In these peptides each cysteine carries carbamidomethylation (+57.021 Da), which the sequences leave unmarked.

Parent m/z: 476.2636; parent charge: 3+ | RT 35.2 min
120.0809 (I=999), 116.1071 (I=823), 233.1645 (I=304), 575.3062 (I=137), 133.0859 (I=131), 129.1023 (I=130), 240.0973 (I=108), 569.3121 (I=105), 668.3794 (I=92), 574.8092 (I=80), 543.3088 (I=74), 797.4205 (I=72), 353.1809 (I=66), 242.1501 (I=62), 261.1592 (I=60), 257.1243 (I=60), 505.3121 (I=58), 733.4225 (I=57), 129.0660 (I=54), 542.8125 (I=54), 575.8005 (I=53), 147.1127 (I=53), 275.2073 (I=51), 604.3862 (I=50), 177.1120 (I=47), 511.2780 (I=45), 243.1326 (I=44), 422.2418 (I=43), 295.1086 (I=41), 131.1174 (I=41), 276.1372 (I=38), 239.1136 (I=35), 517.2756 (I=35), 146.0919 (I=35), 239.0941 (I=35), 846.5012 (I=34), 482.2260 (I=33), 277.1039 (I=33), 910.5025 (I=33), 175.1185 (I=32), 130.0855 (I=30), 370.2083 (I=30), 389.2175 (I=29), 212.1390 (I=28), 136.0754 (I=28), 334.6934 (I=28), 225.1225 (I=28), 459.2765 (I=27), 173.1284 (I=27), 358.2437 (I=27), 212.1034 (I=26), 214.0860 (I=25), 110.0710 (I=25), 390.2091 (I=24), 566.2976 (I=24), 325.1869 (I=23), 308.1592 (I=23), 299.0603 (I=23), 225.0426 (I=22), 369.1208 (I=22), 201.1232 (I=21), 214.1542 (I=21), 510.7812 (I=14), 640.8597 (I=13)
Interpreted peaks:
147.1127 y1 +K
275.2073 y2 +K
422.2418 y3 +M[+15.9949]
569.3121 y4 +F
668.3794 y5 +V
334.6934 y5^2
797.4205 y6 +E
910.5025 y7 +L
261.1592 b2 +FL
389.2175 b3 +Q
517.2756 b4 +Q
129.1023 y1-18
130.0855 y1-17
358.2437 y3-64
505.3121 y4-64
733.4225 y6-64
390.2091 y6-18^2
846.5012 y7-64
510.7812 y8-18^2
574.8092 y9-18^2
575.3062 y9-17^2
233.1645 a2
214.1542 LQ-28 internal
225.1225 LE-18 internal
242.1501 LQ internal
243.1326 LE internal
257.1243 QQ internal
276.1372 M[+15.9949]K internal
295.1086 FM[+15.9949] internal
370.2083 LQQ internal
120.0809 imm F
Best match: FLQQLEVFM[+15.9949]KK - firm
Modifications: oxidation on M9 | Calculated mass: 1425.7690 Da | Explained intensity: 57% | Protein: Betaine--homocysteine S-methyltransferase 1 (BHMT, Q93088) | Residues: 141-151 | Species: Homo sapiens | Precursor neutral mass: 1425.769 Da | Stretches of unproven order: F1-L2

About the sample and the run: organism=Homo sapiens. Experimental condition: material: urine; clinical group: healthy; extract: protein fraction (ultrafiltration retentate, digested); fraction: fraction 6; method: LC-MS/MS, Q Exactive. Spectra were acquired by HCD fragmentation.